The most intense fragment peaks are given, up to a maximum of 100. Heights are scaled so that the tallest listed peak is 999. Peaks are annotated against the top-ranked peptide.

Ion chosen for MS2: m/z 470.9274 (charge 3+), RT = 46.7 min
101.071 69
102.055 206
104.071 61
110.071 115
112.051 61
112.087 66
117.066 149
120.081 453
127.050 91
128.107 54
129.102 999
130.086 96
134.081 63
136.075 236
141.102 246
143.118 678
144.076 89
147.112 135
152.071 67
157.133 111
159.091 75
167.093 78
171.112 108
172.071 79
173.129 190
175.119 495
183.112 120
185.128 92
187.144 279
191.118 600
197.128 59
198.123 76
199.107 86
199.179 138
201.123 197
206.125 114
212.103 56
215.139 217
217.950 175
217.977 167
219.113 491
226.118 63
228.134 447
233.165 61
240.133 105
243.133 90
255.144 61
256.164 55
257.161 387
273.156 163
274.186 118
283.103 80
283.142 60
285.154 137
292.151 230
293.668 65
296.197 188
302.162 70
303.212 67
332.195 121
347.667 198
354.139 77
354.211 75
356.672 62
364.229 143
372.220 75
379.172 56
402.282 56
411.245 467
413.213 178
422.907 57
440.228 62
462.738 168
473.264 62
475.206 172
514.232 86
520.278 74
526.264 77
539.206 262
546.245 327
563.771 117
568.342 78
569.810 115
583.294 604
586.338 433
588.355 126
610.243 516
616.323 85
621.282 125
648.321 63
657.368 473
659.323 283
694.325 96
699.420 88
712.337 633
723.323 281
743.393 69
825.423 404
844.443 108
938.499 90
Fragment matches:
y1: 175.119
y2: 274.186
y3: 411.245
y3++: 206.125
y4: 526.264
y5: 583.294
y5++: 292.151
y6: 712.337
y6++: 356.672
y7: 825.423
y7++: 413.213
y8: 938.499
y9++: 520.278
y10++: 569.810
y11+++: 422.907
b2: 273.156
b3: 372.220
b4: 473.264
y2-NH3: 257.161
y5-H2O++: 283.142
y6-H2O: 694.325
y6-H2O++: 347.667
b2-H2O: 255.144
b3-H2O: 354.211
b4-H2O++: 228.134
b5-H2O: 568.342
a1: 117.066
E immonium: 102.055
H immonium: 110.071
R-NH3 immonium: 112.087
Putative peptide: [+57.0215]-SKVTLLEGDHVR, probability 65%; else SK[+57.0215]VTLLEGDHVR, probability 5%; else none of these, probability 30%
The site of the modification is ambiguous.
Precursor neutral mass: 1409.760 Da

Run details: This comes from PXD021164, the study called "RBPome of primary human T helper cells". The biological source of the sample is Homo sapiens. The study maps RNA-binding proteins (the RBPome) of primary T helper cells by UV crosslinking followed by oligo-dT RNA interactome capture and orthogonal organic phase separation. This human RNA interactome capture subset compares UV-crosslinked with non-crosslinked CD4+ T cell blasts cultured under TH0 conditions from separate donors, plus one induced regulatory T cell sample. Experimental condition: material: CD4+ T helper cells (TH0 culture); treatment: UV crosslinking; extract: oligo-dT RNA interactome capture eluate, RNase treated. Digestion: trypsin. These are HCD spectra acquired on Q Exactive HF.